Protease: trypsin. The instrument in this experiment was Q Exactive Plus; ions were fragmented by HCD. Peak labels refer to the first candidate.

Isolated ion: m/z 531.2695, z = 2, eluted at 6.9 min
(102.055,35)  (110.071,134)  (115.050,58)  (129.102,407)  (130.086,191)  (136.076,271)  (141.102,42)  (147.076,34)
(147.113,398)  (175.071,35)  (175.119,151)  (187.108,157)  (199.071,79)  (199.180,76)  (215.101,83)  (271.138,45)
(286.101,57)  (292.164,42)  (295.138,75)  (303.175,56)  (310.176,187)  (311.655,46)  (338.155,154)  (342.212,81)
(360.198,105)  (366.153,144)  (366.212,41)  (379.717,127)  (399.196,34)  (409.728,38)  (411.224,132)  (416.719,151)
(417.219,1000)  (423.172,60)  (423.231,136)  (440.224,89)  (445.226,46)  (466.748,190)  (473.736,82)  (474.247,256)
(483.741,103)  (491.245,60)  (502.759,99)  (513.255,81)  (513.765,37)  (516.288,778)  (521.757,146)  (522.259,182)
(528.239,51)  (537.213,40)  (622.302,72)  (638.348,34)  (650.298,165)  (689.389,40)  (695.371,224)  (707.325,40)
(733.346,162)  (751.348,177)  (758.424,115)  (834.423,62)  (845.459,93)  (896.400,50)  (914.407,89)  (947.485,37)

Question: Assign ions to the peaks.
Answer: 175.119 y1, 303.175 y3, 360.198 y4, 417.219 y5, 516.288 y6, 758.424 y7, 379.717 y7^2, 845.459 y8, 423.231 y8^2, 466.748 y9^2, 199.071 b2-H2O, 286.101 b3-H2O, 528.239 b4-H2O, 102.055 a1, 522.259 prec-H2O^2, 271.138 internal-VGGG

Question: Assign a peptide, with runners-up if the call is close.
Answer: (+42.01)-SSSK(+114.04)VGGGAR (prob. 99%)

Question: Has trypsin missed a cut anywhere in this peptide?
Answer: No missed sites.

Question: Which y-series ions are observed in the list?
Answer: y1, y3, y4, y5, y6, y7, y8 and y9.